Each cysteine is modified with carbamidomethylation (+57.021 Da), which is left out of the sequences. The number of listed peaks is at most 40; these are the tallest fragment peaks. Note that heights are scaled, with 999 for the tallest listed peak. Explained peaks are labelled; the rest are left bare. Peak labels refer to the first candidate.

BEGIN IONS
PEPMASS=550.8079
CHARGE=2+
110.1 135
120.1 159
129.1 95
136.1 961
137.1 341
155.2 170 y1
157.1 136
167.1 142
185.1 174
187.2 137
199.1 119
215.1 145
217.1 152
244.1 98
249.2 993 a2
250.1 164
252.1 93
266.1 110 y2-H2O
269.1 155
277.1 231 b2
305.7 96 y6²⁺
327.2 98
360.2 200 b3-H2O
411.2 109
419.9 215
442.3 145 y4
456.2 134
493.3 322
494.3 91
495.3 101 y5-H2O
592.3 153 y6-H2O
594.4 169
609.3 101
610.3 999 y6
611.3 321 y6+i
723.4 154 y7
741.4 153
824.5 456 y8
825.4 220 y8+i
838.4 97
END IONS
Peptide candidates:
- YITLPAGTEK(+8.01)	0.99
Intensity explained: 48%; From protein: Rho GTPase-activating protein 4 (ARHGAP4, P98171); Species: Homo sapiens; Measured neutral mass: 1099.601 Da; Order not fixed by the main ion series: Y1-I2, P5-A6, G7-E9

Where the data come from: Taxon: Homo sapiens. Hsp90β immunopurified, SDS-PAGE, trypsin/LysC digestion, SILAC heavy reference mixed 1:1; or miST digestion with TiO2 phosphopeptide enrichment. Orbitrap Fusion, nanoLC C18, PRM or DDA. Mass spectrometer: Orbitrap Fusion. Fragment tolerance: 0.5 m/z.